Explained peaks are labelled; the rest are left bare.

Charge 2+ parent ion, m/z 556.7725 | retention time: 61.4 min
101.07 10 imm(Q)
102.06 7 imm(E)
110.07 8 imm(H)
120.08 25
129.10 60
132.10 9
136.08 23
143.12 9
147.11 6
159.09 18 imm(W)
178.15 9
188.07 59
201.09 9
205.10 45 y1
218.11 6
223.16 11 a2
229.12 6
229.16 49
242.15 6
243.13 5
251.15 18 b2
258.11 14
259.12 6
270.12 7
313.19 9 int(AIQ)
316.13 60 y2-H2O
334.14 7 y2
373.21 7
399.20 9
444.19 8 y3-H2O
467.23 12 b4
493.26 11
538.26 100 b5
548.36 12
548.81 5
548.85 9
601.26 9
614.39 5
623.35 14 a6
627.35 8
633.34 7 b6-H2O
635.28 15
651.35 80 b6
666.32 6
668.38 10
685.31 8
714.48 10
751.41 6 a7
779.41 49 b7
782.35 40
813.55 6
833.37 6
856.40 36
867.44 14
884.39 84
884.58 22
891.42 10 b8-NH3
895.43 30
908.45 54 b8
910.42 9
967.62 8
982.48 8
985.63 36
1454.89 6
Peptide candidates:
1. HITDAIQEW (prob. 0.99)
Theoretical neutral mass: 1111.5298 Da; Precursor mass error: +0.6 ppm; Matched intensity: 42%; Cleavages seen: 6 of 8; Source protein: CTP synthase 1 (CTPS1, P17812); Position in protein: 116-124; Taxon: Homo sapiens; Order taken from the database: H1-I2, T3-D4

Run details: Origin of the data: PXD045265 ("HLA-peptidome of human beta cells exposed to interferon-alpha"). The sample material stems from Homo sapiens. The sample: strain: ECN90 beta-cell line; material: pancreatic beta cells; treatment: interferon-alpha; fraction: odd HPLC fractions pool. Take into account that no protease digestion was applied to these peptides. Note that the instrument was Q Exactive HF.